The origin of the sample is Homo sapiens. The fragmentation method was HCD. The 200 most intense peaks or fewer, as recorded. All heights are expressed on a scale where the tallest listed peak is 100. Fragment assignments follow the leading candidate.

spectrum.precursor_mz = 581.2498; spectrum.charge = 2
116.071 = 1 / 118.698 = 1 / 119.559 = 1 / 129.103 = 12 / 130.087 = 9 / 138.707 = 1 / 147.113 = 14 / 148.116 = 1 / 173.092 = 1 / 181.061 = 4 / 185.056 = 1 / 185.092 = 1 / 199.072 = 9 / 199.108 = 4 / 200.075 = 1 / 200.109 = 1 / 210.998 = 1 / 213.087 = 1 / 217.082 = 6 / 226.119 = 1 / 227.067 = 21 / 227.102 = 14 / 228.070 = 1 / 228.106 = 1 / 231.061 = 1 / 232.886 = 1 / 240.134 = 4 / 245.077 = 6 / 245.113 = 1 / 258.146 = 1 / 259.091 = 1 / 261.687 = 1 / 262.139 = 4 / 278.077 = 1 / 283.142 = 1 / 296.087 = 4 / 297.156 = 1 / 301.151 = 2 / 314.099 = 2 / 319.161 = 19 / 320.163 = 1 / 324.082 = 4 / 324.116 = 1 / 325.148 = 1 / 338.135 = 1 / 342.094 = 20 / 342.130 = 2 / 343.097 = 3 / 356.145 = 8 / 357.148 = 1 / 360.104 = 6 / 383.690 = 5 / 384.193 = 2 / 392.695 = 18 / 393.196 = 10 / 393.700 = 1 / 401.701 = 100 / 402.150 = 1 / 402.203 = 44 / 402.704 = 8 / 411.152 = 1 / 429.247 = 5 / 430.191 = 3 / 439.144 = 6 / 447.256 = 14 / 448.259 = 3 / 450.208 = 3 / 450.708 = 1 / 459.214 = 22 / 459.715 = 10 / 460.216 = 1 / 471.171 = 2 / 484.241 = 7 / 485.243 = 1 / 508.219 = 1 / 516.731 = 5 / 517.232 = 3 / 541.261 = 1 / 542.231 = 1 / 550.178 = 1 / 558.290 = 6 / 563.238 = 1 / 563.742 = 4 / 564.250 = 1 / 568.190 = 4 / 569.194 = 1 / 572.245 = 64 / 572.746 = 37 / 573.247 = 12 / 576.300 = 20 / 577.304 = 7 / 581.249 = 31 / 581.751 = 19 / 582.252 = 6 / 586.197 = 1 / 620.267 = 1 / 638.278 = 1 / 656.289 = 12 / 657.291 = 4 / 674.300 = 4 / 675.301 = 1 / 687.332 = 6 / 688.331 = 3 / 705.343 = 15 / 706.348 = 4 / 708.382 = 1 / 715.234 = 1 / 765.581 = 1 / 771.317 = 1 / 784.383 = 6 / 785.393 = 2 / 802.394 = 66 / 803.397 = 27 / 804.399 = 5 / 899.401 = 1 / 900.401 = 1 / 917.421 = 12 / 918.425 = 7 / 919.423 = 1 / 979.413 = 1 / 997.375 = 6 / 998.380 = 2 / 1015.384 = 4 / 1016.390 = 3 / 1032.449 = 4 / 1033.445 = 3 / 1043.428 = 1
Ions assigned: 147.113: y(1), 262.139: y(2), 319.161: y(3), 447.256: y(4), 576.300: y(5), 705.343: y(6), 802.394: y(7), 401.701: y(7) 2+, 917.421: y(8), 459.214: y(8) 2+, 1032.449: y(9), 516.731: y(9) 2+, 245.077: b(2), 360.104: b(3), 586.197: b(5), 1015.384: b(9), 129.103: y(1)-H2O, 130.087: y(1)-NH3, 245.113: y(2)-NH3, 301.151: y(3)-H2O, 429.247: y(4)-H2O, 558.290: y(5)-H2O, 687.332: y(6)-H2O, 784.383: y(7)-H2O, 392.695: y(7)-H2O 2+, 450.208: y(8)-H2O 2+, 508.219: y(9)-NH3 2+, 227.067: b(2)-H2O, 342.094: b(3)-H2O, 439.144: b(4)-H2O, 568.190: b(5)-H2O, 997.375: b(9)-H2O, 217.082: a(2), 572.245: parent-H2O 2+, 581.249: parent 2+, 185.092: int. DP-CO, 199.108: int. PE-CO, 213.087: int. DP, 227.102: int. PE, 231.061: int. DD, 240.134: int. EK-H2O, 258.146: int. EK, 259.091: int. EE, 324.116: int. DPE-H2O, 338.135: int. PEE-H2O, 342.130: int. DPE, 356.145: int. PEE, 430.191: int. EKGD, 471.171: int. DPEE, 484.241: int. PEEK, 541.261: int. PEEKG, 656.289: int. PEEKGD, 148.116: y(1) isotope, 200.109: int. PE-CO isotope, 228.070: b(2)-H2O isotope, 228.106: int. PE isotope, 320.163: y(3) isotope, 343.097: b(3)-H2O isotope, 357.148: int. PEE isotope, 393.196: y(7)-H2O 2+ isotope, 393.700: y(7)-H2O 2+ 2nd isotope, 402.203: y(7) 2+ isotope, 402.704: y(7) 2+ 2nd isotope, 448.259: y(4) isotope, 450.708: y(8)-H2O 2+ isotope, 459.715: y(8) 2+ isotope, 460.216: y(8) 2+ 2nd isotope, 485.243: int. PEEK isotope, 517.232: y(9) 2+ isotope, 569.194: b(5)-H2O isotope, 572.746: parent-H2O 2+ isotope, 573.247: parent-H2O 2+ 2nd isotope, 577.304: y(5) isotope, 581.751: parent 2+ isotope, 582.252: parent 2+ 2nd isotope, 657.291: int. PEEKGD isotope, 688.331: y(6)-H2O isotope, 706.348: y(6) isotope, 785.393: y(7)-H2O isotope, 803.397: y(7) isotope, 804.399: y(7) 2nd isotope, 918.425: y(8) isotope, 919.423: y(8) 2nd isotope, 998.380: b(9)-H2O isotope, 1016.390: b(9) isotope, 1033.445: y(9) isotope
Possible sequences:
#1 EDDPEEKGDK (prob. 99%)
PTMs: none
Chemical formula: C46H72N12O23
Calculated monoisotopic mass: 1160.4833 Da
Precursor error: +1.5 ppm
Matched intensity: 93%
Cleavages seen: 9 of 9
Protein match: Cyclin-dependent kinase 19 (CDK19, Q9BWU1)
Organism: Homo sapiens
Precursor neutral mass: 1160.485 Da
Stretches of unproven order: none